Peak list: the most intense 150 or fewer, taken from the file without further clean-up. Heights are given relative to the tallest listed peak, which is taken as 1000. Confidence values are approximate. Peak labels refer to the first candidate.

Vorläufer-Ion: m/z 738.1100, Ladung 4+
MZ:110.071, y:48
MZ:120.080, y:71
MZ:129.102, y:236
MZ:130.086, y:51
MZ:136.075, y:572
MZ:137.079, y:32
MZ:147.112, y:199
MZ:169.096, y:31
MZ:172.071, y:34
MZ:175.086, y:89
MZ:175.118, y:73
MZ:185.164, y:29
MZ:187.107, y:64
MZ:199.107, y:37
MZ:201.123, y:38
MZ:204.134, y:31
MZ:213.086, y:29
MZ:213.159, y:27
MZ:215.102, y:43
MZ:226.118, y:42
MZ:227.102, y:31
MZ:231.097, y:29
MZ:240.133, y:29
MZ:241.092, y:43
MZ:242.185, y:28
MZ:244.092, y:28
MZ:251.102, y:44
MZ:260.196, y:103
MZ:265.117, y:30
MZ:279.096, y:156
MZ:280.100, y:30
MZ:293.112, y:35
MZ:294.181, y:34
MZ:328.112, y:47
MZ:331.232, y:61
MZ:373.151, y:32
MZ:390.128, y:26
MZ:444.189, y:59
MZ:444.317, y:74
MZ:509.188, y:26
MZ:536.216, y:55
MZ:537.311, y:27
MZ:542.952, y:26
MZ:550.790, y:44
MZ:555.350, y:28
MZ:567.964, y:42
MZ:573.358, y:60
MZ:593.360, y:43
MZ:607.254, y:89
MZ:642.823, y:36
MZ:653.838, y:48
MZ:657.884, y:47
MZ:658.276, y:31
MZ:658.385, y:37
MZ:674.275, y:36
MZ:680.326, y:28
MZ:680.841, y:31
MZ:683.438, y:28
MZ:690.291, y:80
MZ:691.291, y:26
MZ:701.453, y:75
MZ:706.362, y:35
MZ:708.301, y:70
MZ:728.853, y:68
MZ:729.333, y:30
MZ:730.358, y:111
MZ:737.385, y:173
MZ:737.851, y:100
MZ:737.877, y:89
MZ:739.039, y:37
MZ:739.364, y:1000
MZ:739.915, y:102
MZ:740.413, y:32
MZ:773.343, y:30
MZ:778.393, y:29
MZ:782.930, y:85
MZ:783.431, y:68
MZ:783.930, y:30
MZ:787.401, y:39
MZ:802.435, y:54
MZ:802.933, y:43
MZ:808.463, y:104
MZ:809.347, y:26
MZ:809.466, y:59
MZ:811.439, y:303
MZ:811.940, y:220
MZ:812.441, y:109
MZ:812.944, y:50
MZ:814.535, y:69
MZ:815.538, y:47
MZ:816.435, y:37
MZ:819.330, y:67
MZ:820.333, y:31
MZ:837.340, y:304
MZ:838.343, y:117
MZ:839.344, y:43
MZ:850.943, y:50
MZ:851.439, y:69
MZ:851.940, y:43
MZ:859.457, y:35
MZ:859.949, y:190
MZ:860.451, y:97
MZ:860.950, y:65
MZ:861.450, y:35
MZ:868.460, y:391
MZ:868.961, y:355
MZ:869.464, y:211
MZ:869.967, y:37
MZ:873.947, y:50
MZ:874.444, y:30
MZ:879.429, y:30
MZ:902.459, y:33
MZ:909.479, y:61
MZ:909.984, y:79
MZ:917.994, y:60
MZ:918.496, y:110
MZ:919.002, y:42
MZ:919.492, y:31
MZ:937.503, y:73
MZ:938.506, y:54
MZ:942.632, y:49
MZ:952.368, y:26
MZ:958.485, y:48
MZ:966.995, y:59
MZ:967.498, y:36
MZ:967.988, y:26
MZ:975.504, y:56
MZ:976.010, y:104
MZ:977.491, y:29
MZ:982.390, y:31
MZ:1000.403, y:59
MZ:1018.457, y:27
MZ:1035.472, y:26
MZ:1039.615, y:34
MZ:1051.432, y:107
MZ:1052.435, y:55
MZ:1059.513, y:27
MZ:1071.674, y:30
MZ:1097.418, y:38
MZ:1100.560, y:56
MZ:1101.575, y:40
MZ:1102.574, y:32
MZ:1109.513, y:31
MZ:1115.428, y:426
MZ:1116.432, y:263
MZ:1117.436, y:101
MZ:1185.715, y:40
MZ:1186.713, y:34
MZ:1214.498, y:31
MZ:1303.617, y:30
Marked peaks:
ion	m/z
y1-18	129.102
y1-17	130.086
imm. Y	136.075
imm. Y M+1	137.079
y1	147.112
NG internal	172.071
DV-28 internal	187.107
TE-18 internal	213.086
DV internal	215.102
PQ internal	226.118
TE internal	231.097
y2-18	242.185
EN internal	244.092
SY internal	251.102
y2	260.196
EY-28 internal	265.117
YD internal	279.096
YD internal M+1	280.100
EY internal	293.112
y3	331.232
PQM[Oxidation] internal	373.151
PQM[Oxidation]A internal	444.189
y4	444.317
TEYD internal	509.188
b4	536.216
y5-18	555.350
y5	573.358
y10(2+)	593.360
b5	607.254
y11(2+)	657.884
y11(2+) M+1	658.385
PQM[Oxidation]ATE internal	674.275
y6-18	683.438
b6-18	690.291
b6-18 M+1	691.291
y6	701.453
b6	708.301
b7-64	773.343
y13(2+)	782.930
y13(2+) M+1	783.431
y13(2+) M+2	783.930
y14-18(2+)	802.435
y14-18(2+) M+1	802.933
a7	809.347
y14(2+)	811.439
y14(2+) M+1	811.940
y14(2+) M+2	812.441
y14(2+) M+3	812.944
y7	814.535
y7 M+1	815.538
b7-18	819.330
b7-18 M+1	820.333
b7	837.340
b7 M+1	838.343
b7 M+2	839.344
y15-18(2+)	859.457
y15-17(2+)	859.949
y15-17(2+) M+1	860.451
y15-17(2+) M+2	860.950
y15-17(2+) M+3	861.450
y15(2+)	868.460
y15(2+) M+1	868.961
y15(2+) M+2	869.464
y15(2+) M+3	869.967
y16-17(2+)	909.479
y16-17(2+) M+1	909.984
y16(2+)	917.994
y16(2+) M+1	918.496
y16(2+) M+2	919.002
y8	942.632
y17-17(2+)	966.995
y17-17(2+) M+1	967.498
y17(2+)	975.504
y17(2+) M+1	976.010
b8-18	982.390
b8	1000.403
b9-64	1051.432
b9-64 M+1	1052.435
y9	1071.674
b9-18	1097.418
b9	1115.428
b9 M+1	1116.432
b9 M+2	1117.436
y10	1185.715
y10 M+1	1186.713
b10	1214.498
Putative IDs:
* YPQM[Oxidation]ATEYDVNGSYENEKIKELALK (strong, 90%)
* PYQM[Oxidation]ATEYDVNGSYENEKIKELALK (very weak, 10%)
Monoisotopic mass: 2948.4114 Da

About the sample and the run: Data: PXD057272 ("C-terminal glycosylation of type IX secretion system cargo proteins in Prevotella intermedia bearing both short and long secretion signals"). The analysed material came from Prevotella intermedia ATCC 25611 = DSM 20706. Peptides were generated by digestion with trypsin. What were the spectra measured on? Orbitrap Fusion Lumos.